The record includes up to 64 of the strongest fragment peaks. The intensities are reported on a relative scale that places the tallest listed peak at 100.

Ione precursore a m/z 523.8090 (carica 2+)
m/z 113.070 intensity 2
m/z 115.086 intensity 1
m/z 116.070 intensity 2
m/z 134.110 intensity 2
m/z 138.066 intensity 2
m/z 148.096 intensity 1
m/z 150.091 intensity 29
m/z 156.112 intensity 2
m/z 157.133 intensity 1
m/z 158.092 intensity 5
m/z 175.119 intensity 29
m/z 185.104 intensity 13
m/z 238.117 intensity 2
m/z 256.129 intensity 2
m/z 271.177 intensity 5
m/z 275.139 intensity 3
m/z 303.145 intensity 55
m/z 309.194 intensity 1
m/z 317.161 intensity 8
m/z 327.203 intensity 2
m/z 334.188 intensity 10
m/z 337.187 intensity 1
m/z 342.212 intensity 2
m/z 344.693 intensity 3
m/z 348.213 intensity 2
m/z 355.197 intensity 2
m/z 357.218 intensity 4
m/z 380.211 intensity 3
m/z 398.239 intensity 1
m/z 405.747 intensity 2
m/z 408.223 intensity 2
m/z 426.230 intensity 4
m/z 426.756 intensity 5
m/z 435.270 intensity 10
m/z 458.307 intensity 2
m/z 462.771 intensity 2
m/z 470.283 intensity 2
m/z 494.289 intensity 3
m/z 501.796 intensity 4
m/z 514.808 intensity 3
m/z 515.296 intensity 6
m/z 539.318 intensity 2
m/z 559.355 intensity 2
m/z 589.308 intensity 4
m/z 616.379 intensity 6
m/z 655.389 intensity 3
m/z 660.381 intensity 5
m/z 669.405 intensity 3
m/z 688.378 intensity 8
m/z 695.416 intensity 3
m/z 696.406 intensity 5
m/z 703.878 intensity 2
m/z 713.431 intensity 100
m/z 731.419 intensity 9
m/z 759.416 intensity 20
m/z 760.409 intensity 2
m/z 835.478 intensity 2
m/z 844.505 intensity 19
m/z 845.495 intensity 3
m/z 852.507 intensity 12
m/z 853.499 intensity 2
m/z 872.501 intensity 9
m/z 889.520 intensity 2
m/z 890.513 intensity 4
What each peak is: 175.119 y1; 458.307 y4; 559.355 y5; 616.379 y6; 713.431 y7; 357.218 y7^2; 334.188 b2; 589.308 b5; 688.378 b6; 344.693 b6^2; 759.416 b7; 380.211 b7^2; 872.501 b8; 158.092 y1-17; 271.177 y2-17; 342.212 y3-17; 695.416 y7-18; 696.406 y7-17; 348.213 y7-18^2; 317.161 b2-17; 660.381 a6; 731.419 a7; 844.505 a8; 514.808 precursor-18^2; 515.296 precursor-17^2; 238.117 internal PGT-18; 256.129 internal PGT; 355.197 internal PGTV; 539.318 internal PGTVAL
Candidate: YR[Methyl]PGTVALR [0.25]
Neutral mass: 1045.603 Da

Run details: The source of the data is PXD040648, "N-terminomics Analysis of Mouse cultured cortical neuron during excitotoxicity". The sample under study is from Mus musculus. Conditions of this sample: strain: C57BL/6; material: primary cortical neurons (embryonic, 7 days in vitro); medium: neurobasal medium with B27; extract: N-terminal peptide enrichment (TAILS); fraction: fraction 1. Proteins were digested with trypsin. These are HCD spectra acquired on LTQ Orbitrap.